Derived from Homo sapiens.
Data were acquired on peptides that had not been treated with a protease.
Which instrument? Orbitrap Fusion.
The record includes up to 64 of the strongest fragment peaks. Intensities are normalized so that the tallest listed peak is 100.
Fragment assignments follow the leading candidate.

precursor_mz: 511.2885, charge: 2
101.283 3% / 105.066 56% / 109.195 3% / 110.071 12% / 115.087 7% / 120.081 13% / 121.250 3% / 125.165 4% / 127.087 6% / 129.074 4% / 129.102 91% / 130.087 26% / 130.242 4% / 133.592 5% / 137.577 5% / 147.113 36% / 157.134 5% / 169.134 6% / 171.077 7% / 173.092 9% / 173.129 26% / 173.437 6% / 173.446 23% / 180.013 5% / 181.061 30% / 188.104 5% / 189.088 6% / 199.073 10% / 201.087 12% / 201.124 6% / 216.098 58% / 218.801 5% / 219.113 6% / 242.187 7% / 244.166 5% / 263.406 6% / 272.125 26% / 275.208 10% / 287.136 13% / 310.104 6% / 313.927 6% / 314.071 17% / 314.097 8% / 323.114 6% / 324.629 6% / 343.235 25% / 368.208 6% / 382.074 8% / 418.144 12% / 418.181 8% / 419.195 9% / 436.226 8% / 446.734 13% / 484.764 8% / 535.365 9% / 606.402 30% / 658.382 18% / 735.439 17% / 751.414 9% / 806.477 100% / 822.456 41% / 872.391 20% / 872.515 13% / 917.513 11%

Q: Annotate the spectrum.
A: {"y1": 147.113, "y2": 275.208, "y4": 535.365, "y5": 606.402, "y6": 735.439, "y7": 806.477, "b2": 216.098, "b3": 287.136, "y1-H2O": 129.102, "y1-NH3": 130.087, "y8-NH3": 917.513, "b2-NH3": 199.073, "a2": 188.104, "internal AEA": 272.125, "internal AEAF": 419.195, "Imm-F": 120.081}

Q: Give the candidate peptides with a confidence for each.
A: SQAEAFLKK 0.99